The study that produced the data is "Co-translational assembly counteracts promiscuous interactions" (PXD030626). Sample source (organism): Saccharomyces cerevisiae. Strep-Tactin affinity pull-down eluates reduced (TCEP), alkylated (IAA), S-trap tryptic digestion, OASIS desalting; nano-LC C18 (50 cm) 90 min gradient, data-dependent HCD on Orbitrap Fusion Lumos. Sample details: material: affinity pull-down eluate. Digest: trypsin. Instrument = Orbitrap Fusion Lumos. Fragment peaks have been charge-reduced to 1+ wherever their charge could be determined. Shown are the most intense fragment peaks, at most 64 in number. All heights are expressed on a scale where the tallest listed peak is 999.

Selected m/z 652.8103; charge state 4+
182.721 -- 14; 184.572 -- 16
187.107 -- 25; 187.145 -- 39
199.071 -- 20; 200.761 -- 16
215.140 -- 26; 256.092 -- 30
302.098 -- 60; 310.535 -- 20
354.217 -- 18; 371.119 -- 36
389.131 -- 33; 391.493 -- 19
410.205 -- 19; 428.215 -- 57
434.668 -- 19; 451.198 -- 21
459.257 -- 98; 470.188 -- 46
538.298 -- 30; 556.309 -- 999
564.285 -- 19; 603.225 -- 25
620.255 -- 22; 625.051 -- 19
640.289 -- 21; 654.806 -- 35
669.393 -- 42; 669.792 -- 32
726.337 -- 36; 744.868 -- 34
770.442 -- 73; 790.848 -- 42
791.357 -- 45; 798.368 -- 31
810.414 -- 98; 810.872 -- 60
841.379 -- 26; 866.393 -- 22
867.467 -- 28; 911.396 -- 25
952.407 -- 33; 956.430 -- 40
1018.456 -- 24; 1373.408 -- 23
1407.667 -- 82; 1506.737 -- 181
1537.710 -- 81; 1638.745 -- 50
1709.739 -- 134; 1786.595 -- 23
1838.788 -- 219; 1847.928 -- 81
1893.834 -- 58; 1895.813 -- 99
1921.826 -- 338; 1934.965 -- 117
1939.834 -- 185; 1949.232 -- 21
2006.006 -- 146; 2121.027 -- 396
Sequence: DGESVDASDLLVVLEEETLPPSQK with a calcium ion in place of two protons (+37.947 Da) (unlocalised)
Conf.: very likely
Could also be: none
Labelled peaks: int. SV = 187.107 | int. TL-CO = 187.145 | int. TL = 215.140 | b3 = 302.098 | b4-H2O = 371.119 | b4 = 389.131 | int. PPSQ = 410.205 | y4 = 459.257 | b5-H2O = 470.188 | y5-H2O = 538.298 | y5 = 556.309 | b6 = 603.225 | y11²⁺ = 654.806 | y6 = 669.393 | y13-H2O²⁺ = 744.868 | y7 = 770.442 | y14²⁺ = 810.414 | y12 = 1407.667 | y13 = 1506.737 | b16 = 1709.739 | b17 = 1838.788 | y16 = 1847.928 | b18-H2O = 1921.826 | y17 = 1934.965 | b18 = 1939.834 | y18 = 2006.006 | y19 = 2121.027